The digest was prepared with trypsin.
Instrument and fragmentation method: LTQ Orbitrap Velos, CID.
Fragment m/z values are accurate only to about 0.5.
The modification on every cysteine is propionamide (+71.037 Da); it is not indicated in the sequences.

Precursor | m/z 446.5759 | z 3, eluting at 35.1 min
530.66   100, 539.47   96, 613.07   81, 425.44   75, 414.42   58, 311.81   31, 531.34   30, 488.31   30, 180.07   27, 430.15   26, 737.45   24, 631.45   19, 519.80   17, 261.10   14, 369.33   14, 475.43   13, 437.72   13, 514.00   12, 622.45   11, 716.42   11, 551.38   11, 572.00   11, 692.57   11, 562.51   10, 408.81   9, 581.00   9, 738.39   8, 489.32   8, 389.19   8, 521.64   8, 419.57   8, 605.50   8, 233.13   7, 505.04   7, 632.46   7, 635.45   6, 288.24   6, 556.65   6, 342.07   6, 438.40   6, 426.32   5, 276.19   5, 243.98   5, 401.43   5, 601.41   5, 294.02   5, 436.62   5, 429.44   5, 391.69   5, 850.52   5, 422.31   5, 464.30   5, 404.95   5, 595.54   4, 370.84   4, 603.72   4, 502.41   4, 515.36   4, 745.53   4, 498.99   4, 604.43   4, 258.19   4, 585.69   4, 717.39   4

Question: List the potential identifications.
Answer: LM[+15.9949]QVLDAEKFK
Confidence: very high, 99%

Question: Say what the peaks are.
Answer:
261.10  b2
311.81  y5(2+)
369.33  y6(2+)
389.19  b3
422.31  y3
425.44  y7(2+)
475.43  y8(2+)
488.31  b4
489.32  b4 iso1
514.00  b9-H2O(2+)
539.47  y9(2+)
551.38  y4
601.41  b5
613.07  y10(2+)
622.45  y5
716.42  b6
717.39  b6 iso1
737.45  y6
738.39  y6 iso1
850.52  y7

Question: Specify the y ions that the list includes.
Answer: y3, y4, y5, y6, y7, y8, y9 and y10.

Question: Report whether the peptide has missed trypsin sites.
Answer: Missed cleavage count: 1; located after K9.